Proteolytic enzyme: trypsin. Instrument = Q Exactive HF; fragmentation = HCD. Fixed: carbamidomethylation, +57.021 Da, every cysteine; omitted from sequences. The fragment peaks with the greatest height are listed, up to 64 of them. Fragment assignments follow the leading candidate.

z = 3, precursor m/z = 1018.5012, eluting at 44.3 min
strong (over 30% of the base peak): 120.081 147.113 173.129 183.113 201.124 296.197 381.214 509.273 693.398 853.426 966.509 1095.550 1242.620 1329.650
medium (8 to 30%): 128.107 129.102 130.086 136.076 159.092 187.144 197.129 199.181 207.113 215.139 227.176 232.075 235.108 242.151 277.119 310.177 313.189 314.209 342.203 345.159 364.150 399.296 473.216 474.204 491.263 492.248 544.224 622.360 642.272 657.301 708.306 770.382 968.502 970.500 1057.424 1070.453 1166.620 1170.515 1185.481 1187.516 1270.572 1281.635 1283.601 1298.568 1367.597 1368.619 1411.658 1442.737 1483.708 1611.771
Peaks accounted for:
- y1, 147.113
- y2, 310.177
- y3, 381.214
- y4, 509.273
- y5, 622.360
- y6, 693.398
- y7, 853.426
- y8, 966.509
- y9, 1095.550
- y10, 1242.620
- y11, 1329.650
- y12, 1442.737
- b2, 201.124
- b3, 314.209
- b9, 970.500
- b11, 1166.620
- b14, 1483.708
- b15, 1611.771
- y1-H2O, 129.102
- y1-NH3, 130.086
- y4-H2O, 491.263
- y4-NH3, 492.248
- b2-H2O, 183.113
- b3-H2O, 296.197
- a2, 173.129
- int TL-CO, 187.144
- int PV, 197.129
- int LI-CO, 199.181
- int SF-CO, 207.113
- int TL, 215.139
- int LI, 227.176
- int CA, 232.075
- int SF, 235.108
- int QL, 242.151
- int FE, 277.119
- int AIQ, 313.189
- int LID, 342.203
- int ICA, 345.159
- int SFE, 364.150
- int CAIQ, 473.216
- int EICA, 474.204
- int PVDSDQ, 642.272
- F immonium, 120.081
- Y immonium, 136.076
Interpretation: VTLIDGSFHPVDSDQLSFEICAIQAYK - high
Modifications: only the fixed ones
Formula: C137H209N33O44S
Calculated mass: 3052.4852 Da
Precursor error: -1.1 ppm
Matched intensity: 84%
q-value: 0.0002
Observed mass: 3052.482 Da